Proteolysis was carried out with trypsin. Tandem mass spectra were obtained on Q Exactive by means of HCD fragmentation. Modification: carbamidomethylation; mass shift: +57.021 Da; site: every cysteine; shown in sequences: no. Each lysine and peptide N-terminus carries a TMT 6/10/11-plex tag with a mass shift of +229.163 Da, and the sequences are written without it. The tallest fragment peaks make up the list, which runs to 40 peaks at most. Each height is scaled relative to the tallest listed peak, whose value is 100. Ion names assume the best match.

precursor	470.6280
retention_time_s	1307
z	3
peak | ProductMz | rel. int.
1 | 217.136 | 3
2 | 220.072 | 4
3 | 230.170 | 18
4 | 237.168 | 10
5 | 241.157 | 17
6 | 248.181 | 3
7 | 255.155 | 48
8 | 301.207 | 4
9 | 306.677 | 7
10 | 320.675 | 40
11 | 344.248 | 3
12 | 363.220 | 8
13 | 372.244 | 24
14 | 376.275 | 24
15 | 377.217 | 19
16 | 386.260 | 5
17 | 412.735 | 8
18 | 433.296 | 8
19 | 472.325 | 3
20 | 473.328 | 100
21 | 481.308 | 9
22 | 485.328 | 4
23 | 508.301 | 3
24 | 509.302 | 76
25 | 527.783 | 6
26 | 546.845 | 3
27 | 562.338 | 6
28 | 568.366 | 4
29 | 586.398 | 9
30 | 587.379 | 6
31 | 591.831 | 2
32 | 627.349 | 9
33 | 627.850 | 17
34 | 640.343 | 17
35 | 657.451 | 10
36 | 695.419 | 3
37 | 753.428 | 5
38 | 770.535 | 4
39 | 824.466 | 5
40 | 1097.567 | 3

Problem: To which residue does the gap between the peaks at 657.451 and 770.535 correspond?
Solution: Observed 113.084, residue mass 113.084, matched to leucine or isoleucine (L/I).

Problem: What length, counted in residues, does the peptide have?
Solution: Residue count: 9.

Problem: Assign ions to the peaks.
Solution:
376.275  y1+
473.328  y2+
237.168  y2++
657.451  y4+
770.535  y5+
301.207  b1+
372.244  b2+
509.302  b3+
255.155  b3++
640.343  b4+
320.675  b4++
753.428  b5+
377.217  b5++
824.466  b6+
412.735  b6++
344.248  a2+
481.308  a3+
230.170  tag ion

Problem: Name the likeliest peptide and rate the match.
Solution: AAHMLALPK (99%)

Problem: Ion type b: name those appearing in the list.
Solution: b1, b2, b3, b4, b5 and b6.

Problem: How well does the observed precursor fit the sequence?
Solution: That is an error of -0.6 ppm, since the calculated m/z is 470.6283.

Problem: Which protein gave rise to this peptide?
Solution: Delta-1-pyrroline-5-carboxylate dehydrogenase 12A1, mitochondrial (ALDH12A1, Q8VZC3), residues 125 to 133 (shared; other genes: 2).

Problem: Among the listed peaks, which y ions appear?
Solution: y1, y2, y4 and y5.